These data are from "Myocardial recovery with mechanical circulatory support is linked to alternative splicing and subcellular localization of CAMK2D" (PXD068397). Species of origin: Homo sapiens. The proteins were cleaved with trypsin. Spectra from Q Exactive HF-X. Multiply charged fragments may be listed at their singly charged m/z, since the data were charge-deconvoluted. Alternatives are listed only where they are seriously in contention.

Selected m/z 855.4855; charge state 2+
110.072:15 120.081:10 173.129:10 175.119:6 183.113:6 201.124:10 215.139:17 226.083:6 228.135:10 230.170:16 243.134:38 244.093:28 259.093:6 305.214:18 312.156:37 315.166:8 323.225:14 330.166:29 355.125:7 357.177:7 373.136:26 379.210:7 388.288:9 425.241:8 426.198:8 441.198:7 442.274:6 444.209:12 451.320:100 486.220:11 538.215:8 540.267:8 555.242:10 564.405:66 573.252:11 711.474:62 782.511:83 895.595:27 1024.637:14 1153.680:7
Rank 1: IESLNEEIAFLK[+304.2071]
Confidence in the match: 99%
Modified residues: a TMTpro tag on K12
Formula: C72[13C]7H129N15[15N]2O24
Precursor mass error: -0.4 ppm
Matched intensity: 85%
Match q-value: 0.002
Protein match: Desmin (DES, P17661)
Species: Homo sapiens
Marked peaks:
y1	451.320
y4	782.511
y2	564.405
y3	711.474
b2	243.134
b3-18	312.156
b3	330.166
internal NE	244.093
y5	895.595
internal NEE	373.136
whole tag	305.214
a2	215.139
y6	1024.637
internal ESLN	444.209
internal LNEE	486.220
imm. F	120.081
internal SL	201.124
internal SL-28	173.129
internal LN	228.135
internal SLN	315.166
b4-18	425.241
b5-17	540.267
internal NEE-18	355.125
internal LNE	357.177
y7	1153.680
internal NE-18	226.083
internal EE	259.093
internal SL-18	183.113